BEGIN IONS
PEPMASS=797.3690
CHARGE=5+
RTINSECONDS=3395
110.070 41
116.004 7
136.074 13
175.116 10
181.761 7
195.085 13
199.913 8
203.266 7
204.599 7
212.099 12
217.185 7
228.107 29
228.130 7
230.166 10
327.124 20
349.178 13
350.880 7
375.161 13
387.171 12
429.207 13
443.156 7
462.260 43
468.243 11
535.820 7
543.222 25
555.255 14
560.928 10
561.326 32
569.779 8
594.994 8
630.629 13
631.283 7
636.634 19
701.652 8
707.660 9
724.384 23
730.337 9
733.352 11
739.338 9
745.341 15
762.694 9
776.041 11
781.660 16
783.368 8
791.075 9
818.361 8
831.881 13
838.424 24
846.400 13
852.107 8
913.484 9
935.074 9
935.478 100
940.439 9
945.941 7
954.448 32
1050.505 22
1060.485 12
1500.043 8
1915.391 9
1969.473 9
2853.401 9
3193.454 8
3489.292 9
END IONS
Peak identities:
110.070,imm. H
136.074,imm. Y
175.116,y1
195.085,b2
212.099,int NP
228.130,int LN
230.166,tag ion
327.124,int NPD
349.178,y3
375.161,int PNY
462.260,y4
468.243,y8++
543.222,b5
561.326,y5
707.660,b17+++
724.384,y6
745.341,y14-H2O++
783.368,b19+++
838.424,y7
935.478,y8
945.941,b15-H2O++
1050.505,y9
Peptide candidates:
#1 HGGYQPSDEHK[TMT6plex]TDLNPDNLQGGDDLDPNYVLSSR | 90%
Modifications: a TMT 6/10/11-plex tag on K11; Calculated mass: 3981.8568 Da; Mass error: -12.1 ppm; Explained intensity: 52%; Cleavages seen: 12 of 33; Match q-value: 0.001; Source protein: Creatine kinase B-type (Ckb, Q04447); Taxon: Mus musculus

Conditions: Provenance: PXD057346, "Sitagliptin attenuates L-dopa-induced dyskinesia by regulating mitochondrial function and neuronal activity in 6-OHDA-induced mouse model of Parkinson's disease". The analysed material came from Mus musculus. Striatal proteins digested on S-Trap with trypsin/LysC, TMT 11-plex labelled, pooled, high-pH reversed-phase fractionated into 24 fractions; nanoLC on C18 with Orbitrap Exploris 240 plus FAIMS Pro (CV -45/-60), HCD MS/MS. Peptides were produced with trypsin as the protease. These are HCD spectra acquired on Orbitrap Exploris 240.